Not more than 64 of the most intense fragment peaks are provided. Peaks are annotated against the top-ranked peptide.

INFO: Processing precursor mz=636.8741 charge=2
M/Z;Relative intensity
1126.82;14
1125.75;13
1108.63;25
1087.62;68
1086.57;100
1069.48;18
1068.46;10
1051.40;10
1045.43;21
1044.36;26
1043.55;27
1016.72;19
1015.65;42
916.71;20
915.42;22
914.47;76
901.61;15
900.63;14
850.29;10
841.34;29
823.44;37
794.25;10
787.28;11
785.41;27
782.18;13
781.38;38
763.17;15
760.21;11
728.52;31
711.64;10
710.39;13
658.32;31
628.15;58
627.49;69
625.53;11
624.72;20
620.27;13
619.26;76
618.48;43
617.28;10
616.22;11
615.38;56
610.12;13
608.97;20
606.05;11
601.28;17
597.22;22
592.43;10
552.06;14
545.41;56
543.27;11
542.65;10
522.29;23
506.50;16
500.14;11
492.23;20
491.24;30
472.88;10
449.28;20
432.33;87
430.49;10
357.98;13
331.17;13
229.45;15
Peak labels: 331.17 is y(3), 432.33 is y(4), 545.41 is y(5), 615.38 is b(6), 616.22 is b(6) 13C, 627.49 is prec-H2O^2, 658.32 is y(6), 710.39 is b(7)-H2O, 728.52 is b(7), 823.44 is b(8)-H2O, 841.34 is b(8), 900.63 is y(8), 1015.65 is y(9), 1016.72 is y(9) 13C, 1086.57 is y(10), 1087.62 is y(10) 13C, 1108.63 is b(11)-H2O, 1126.82 is b(11)
Interpretation: SVADELLLTALK
Assignment confidence: 99%
Modified residues: none
Mass error: -0.0 ppm
Intensity explained: 43%
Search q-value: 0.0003
Protein match: Mitochondrial glycoprotein (KP509_10G002400, A0A8T2TXS9)
Residues the ladder does not order: S1-V2, E5-L6, A10-L11

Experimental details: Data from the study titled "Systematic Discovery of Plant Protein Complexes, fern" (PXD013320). Sample from Ceratopteris richardii. Frozen fronds powdered, extracted in Tris/NaCl/NP40 buffer, fractionated by SEC (BioSep SEC-s4000), SP3 bead digestion with trypsin, C18 desalting, Orbitrap Fusion data-dependent CID, 75 min gradient. Sample details: run type: fraction series; material: frond extract; extract: native extract, size exclusion chromatography. Protease used: trypsin. Instrument used: Orbitrap Fusion. Expect fragment mass errors of up to 0.5 m/z.